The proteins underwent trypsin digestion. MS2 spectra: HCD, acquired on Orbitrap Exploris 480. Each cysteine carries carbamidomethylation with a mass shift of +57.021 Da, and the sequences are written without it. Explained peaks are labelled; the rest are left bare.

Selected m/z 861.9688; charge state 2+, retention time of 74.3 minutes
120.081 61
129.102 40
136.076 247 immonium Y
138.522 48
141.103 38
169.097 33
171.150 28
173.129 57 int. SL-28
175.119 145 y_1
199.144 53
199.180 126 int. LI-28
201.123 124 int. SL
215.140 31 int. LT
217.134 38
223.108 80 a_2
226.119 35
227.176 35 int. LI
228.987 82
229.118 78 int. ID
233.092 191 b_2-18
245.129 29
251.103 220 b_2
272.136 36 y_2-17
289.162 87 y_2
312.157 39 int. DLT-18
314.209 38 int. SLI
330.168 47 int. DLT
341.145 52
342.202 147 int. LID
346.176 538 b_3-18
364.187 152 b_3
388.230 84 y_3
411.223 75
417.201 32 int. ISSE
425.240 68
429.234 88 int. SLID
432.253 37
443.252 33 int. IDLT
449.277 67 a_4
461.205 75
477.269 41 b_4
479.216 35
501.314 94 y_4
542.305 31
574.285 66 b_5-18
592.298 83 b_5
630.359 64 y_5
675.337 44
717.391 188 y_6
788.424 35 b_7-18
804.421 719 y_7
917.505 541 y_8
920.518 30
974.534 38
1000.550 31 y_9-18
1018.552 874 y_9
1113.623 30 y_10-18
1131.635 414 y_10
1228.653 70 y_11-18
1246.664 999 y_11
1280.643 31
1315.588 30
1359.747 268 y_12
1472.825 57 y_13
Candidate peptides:
1) YSLIDLTISSEIVNR [99%]
Calculated mass: 1721.9200 Da
Mass error: +1.8 ppm
Cleavages seen: 13 of 14